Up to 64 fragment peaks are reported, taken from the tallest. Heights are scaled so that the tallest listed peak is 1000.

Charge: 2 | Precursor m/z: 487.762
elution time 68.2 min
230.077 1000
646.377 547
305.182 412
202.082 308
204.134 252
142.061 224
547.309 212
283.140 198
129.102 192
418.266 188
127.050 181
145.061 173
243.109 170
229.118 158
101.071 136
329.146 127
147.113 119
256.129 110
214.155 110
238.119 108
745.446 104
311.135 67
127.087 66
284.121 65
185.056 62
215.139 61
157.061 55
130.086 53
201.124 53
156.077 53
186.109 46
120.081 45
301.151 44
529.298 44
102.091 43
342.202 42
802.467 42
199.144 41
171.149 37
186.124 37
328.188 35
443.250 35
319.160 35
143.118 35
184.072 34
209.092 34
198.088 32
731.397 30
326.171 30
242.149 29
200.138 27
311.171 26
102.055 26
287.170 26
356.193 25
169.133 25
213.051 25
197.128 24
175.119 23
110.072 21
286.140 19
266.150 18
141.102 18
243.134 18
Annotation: b2 at 230.077, y6 at 646.377, y3 at 305.182, a2 at 202.082, y2 at 204.134, y5 at 547.309, y1-H2O at 129.102, y4 at 418.266, a1 at 145.061, int(VE) at 229.118, b3 at 329.146, y1 at 147.113, y7 at 745.446, b3-H2O at 311.135, int(IT) at 215.139, y1-NH3 at 130.086, y4-NH3^2 at 201.124, a3 at 301.151, y5-H2O at 529.298, int(VEI) at 342.202, y8 at 802.467, int(VV) at 199.144, int(VV-CO) at 171.149, y2-H2O at 186.124, int(VVE) at 328.188, int(VEIT) at 443.250, imm. E at 102.055, y3-H2O at 287.170, int(IT-H2O) at 197.128, int(EI) at 243.134
Hits:
* [Carbamidomethyl]-DGVVEITGK [85%]
* D[Carbamidomethyl]GVVEITGK [5%]
Elemental formula: C41H71N11O16 | Monoisotopic mass: 973.5080 Da | Source protein: Heat shock protein beta-1 (HSPB1, P04792) | Location: 115-123 | Species: Homo sapiens | Order taken from the database: none

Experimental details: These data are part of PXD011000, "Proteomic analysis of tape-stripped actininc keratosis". Sample: Homo sapiens. The study evaluates tape stripping of the stratum corneum as a non-invasive way to profile the skin proteome in actinic keratosis. Tape strips from lesional and normal skin of five patients were analysed by label-free LC-MS/MS, each in two technical replicate injections. Recorded for this sample: material: skin stratum corneum (tape strip); clinical group: actinic keratosis lesion. The peptides come from proteins digested with trypsin. Instrument: Q Exactive (fragmentation by HCD).